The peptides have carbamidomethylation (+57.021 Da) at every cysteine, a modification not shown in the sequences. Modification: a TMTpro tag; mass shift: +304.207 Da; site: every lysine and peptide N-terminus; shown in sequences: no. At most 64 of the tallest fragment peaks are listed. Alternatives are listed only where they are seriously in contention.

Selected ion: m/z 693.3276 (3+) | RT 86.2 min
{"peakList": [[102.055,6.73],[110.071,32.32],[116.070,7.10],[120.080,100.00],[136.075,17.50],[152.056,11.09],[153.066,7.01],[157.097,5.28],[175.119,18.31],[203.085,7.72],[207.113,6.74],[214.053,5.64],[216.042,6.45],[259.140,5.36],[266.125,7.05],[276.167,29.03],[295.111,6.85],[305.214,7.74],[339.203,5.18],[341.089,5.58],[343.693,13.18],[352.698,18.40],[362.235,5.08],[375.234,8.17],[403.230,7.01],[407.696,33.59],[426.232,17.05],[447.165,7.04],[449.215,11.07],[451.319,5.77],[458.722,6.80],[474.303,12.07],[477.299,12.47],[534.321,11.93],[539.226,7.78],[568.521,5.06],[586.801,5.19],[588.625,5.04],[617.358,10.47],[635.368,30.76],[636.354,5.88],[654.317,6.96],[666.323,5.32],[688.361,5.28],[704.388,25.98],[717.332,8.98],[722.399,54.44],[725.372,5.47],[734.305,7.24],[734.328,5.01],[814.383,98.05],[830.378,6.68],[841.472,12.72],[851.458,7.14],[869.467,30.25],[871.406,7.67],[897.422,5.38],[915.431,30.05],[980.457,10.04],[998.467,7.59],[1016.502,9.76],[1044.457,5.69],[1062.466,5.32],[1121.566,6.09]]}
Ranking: {"TAGTSFM[Oxidation]M[Oxidation]TPY[Phospho]VVTR": "99%"}
PTMs: oxidation on M7, oxidation on M8 and phosphorylation on Y11 | Monoisotopic mass: 2076.9586 Da | Error: +1.1 ppm | Intensity explained: 70% | Bond coverage: 13 of 14 | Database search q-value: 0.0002 | Observed mass: 2076.961 Da
Matched peaks:
120.080: imm. F
136.075: imm. Y
175.119: y1
216.042: imm. Y(ph)
259.140: y2-NH3
276.167: y2
295.111: internal FM[Oxidation]
305.214: whole tag
341.089: internal PY[Phospho]
375.234: y3
407.696: y6++
449.215: y7-H2O++
474.303: y4
477.299: b2
534.321: b3
539.226: internal PY[Phospho]VV
617.358: b4-H2O
635.368: b4
704.388: b5-H2O
717.332: y5
722.399: b5
814.383: y6
841.472: a6
851.458: b6-H2O
869.467: b6
897.422: y7-H2O
915.431: y7
998.467: y8-CH4SO
1016.502: b7
1044.457: y8-H2O
1062.466: y8

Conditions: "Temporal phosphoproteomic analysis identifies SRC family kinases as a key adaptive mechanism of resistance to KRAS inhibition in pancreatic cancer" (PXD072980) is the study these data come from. The sample was taken from Homo sapiens. Sample details: material: pancreatic cancer cells. Digestion enzyme: trypsin. Recorded with HCD fragmentation (instrument: Orbitrap Exploris 480).